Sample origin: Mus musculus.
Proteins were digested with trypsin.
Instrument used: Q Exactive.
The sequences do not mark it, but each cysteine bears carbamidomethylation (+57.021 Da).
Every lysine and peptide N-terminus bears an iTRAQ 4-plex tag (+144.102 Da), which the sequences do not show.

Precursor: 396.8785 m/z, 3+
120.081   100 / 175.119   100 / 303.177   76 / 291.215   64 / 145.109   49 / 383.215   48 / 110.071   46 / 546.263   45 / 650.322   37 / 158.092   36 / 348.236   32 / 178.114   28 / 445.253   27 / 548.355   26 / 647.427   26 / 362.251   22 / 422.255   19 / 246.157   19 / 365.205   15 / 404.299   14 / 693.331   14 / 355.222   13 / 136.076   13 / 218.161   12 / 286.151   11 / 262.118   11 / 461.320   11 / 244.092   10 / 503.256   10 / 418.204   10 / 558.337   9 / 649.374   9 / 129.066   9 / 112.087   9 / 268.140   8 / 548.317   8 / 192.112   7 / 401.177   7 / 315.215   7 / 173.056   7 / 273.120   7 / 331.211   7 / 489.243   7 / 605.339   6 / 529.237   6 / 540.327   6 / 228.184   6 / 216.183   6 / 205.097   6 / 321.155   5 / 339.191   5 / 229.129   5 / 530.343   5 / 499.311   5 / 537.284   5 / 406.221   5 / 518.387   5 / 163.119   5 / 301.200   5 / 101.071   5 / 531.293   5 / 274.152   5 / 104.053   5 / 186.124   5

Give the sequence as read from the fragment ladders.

With a charge of 3+, the precursor at m/z 396.8785 amounts to 1187.614 Da as a neutral molecule.

The y series goes from the C-terminus, and its starting value is water plus a proton (19.018):
y1 175.119: +156.101 = R
y 303.177: +128.058 = a gap, perhaps Q, or A + G
y 418.204: +115.027 = D
y 489.243: +71.039 = A
y 546.263: +57.020 = G
y 693.331: +147.068 = F
Difference between MH+ and the last y ion: 495.29 = a gap of unknown composition

From the N-terminus, the b series, with one proton (1.007) as its origin:
b1 246.157: +245.150 = T with the terminal +144.10
b2 383.215: +137.058 = H

Across the two ladders, b 383.215 to the complement of y 693.331: 113.08 = L/I

So far the sequence reads THLFGAD{128.058}R, with masses in place of the unread parts. L is written for L/I.

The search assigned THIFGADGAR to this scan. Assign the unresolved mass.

The gap of 128.058 is GA, calculated 128.059.
Calculated mass 1187.617 Da; observed 1187.614 Da.

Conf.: 0.99
What each peak is:
101.071: internal GA-CO
110.071: imm(H)
112.087: imm(R-NH3)
120.081: imm(F)
129.066: internal GA
145.109: whole tag
158.092: y1-NH3+
173.056: internal DG
175.119: y1+
192.112: b2++
205.097: internal FG
218.161: a1+
229.129: y2-NH3+
244.092: internal GAD
246.157: b1+
286.151: y3-NH3+
303.177: y3+
355.222: a2+
365.205: b2-H2O+
383.215: b2+
401.177: y4-NH3+
418.204: y4+
489.243: y5+
529.237: y6-NH3+
546.263: y6+
693.331: y7+